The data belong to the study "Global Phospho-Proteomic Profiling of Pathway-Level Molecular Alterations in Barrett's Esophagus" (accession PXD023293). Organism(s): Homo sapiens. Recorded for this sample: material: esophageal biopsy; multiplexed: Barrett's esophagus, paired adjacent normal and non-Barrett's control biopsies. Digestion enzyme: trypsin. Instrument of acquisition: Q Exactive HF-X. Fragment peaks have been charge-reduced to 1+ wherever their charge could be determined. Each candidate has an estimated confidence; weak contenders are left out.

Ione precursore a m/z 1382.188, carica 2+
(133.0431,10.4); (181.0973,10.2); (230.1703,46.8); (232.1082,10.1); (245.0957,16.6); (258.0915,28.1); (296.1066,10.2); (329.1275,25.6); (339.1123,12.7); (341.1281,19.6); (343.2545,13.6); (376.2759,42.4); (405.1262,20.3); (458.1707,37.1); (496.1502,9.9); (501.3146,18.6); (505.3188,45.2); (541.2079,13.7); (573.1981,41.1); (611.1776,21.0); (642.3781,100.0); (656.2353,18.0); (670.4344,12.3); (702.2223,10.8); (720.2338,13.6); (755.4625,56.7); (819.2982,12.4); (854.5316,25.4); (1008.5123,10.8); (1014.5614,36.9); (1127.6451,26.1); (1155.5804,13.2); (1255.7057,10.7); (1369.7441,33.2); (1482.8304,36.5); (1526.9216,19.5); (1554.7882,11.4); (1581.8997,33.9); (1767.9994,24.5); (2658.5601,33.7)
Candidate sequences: {"M[Oxidation]PC[Carbamidomethyl]AEDYLSVVLNQLC[Carbamidomethyl]VLHEK[TMT6plex]": "fair", "MP[Oxidation]C[Carbamidomethyl]AEDYLSVVLNQLC[Carbamidomethyl]VLHEK[TMT6plex]": "speculative"}
Protein match: Albumin (ALB, P02768); Residues: 470-490; Species: Homo sapiens; Measured neutral mass: 2762.361 Da
Peaks accounted for (top candidate):
- 376.28: y1
- 505.32: y2
- 642.38: y3
- 755.46: y4
- 854.53: y5
- 1014.56: y6
- 1127.65: y7
- 1255.71: y8
- 1369.74: y9
- 1482.83: y10
- 1581.90: y11
- 1768.00: y13
- 245.10: b2
- 405.13: b3
- 720.23: b6
- 181.10: b2-64
- 341.13: b3-64
- 541.21: b5-64
- 656.24: b6-64
- 702.22: b6-18
- 819.30: b7-64
- 258.09: internal PC[Carbamidomethyl]
- 329.13: internal PC[Carbamidomethyl]A
- 458.17: internal PC[Carbamidomethyl]AE
- 573.20: internal PC[Carbamidomethyl]AED
- 133.04: imm. C(cam)
- 230.17: whole tag